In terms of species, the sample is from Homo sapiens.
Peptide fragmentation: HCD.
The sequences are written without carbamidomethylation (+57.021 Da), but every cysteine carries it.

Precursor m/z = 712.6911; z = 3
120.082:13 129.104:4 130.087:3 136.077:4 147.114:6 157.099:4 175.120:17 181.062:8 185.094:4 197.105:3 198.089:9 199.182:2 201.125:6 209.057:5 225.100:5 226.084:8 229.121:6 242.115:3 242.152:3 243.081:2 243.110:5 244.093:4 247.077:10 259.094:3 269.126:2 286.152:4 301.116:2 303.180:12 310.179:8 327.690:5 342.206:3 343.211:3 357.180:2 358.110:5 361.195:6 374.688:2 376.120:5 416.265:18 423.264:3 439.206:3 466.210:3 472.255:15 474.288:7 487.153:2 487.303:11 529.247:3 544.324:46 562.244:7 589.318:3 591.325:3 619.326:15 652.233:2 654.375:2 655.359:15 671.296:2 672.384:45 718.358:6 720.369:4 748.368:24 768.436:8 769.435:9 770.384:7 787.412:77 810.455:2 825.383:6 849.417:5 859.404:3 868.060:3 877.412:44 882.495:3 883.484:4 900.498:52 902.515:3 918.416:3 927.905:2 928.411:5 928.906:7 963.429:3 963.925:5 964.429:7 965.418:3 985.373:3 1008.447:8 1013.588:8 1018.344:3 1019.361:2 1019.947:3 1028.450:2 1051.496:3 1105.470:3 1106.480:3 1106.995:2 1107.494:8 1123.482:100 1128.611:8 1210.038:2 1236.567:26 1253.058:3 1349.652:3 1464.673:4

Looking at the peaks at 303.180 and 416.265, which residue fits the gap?
Gap of 113.085 observed, consistent with residue mass 113.084 for leucine or isoleucine (L/I).

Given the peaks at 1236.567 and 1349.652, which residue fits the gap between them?
Observed 113.085, residue mass 113.084, matched to leucine or isoleucine (L/I).

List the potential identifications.
  RSVEFEEMDILDQGALQR [99%]

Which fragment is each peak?
120.082 = imm F, 175.120 = y1, 201.125 = int(VE-CO), 229.121 = int(VE), 242.152 = int(LQ), 244.093 = int(DQ), 247.077 = int(MD), 259.094 = int(EE), 286.152 = y2-NH3, 301.116 = int(DQG), 303.180 = y2, 342.206 = int(DIL), 343.211 = b3, 357.180 = int(LDQ), 358.110 = int(EMD-H2O), 374.688 = b6 2+, 376.120 = int(EMD), 416.265 = y3, 439.206 = b7 2+, 472.255 = b4, 487.303 = y4, 544.324 = y5, 562.244 = b9 2+, 619.326 = b5, 655.359 = y6-NH3, 672.384 = y6, 720.369 = a6, 748.368 = b6, 770.384 = y7-NH3, 787.412 = y7, 825.383 = b14 2+, 849.417 = a7, 859.404 = b7-H2O, 877.412 = b7, 900.498 = y8, 1008.447 = b8, 1013.588 = y9, 1105.470 = b9-H2O, 1106.480 = b9-H2O 13C, 1123.482 = b9, 1128.611 = y10, 1236.567 = b10, 1349.652 = b11, 1464.673 = b12

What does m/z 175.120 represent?
For m/z 175.120, the assignment is y1: the last residue (R), charge 1+.